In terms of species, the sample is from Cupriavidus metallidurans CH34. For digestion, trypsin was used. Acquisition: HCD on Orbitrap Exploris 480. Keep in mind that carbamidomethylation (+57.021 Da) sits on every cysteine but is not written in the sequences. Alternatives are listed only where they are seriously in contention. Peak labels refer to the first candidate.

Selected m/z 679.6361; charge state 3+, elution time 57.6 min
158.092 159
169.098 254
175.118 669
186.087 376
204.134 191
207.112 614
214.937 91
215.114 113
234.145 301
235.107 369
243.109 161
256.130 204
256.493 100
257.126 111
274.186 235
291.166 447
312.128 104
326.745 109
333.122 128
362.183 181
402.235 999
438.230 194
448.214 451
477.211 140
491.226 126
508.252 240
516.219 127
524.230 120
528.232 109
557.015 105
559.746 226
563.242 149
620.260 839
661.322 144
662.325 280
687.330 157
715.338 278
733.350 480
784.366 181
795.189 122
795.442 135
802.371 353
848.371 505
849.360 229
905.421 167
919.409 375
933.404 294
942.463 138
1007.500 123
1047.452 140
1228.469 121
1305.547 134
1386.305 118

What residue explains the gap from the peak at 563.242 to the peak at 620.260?
Difference 57.018, in line with glycine (G) (residue mass 57.021).

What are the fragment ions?
y1-NH3+ 158.092
y1+ 175.118
internal NA 186.087
internal NAA 257.126
internal SMN 333.122
y4+ 448.214
b9++ 524.230
b10++ 559.746
y5+ 563.242
y6+ 620.260
b6+ 715.338
y7+ 733.350
b7-H2O+ 784.366
b7+ 802.371
y8+ 848.371
y9+ 919.409
b8+ 933.404
b9+ 1047.452
y13-NH3+ 1305.547

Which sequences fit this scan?
NDRDTISMNAADLGDASDR 0.99

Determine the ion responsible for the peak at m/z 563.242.
Assignment for m/z 563.242: y5+, i.e. the last 5 residues (DASDR), charge 1+.

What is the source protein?
Integration host factor subunit alpha (ihfA, Q1LP74), residues 2 to 20.

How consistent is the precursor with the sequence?
Against the calculated m/z of 679.6361, the error is 0.0 ppm.

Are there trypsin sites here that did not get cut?
1; cleavage was missed after R3.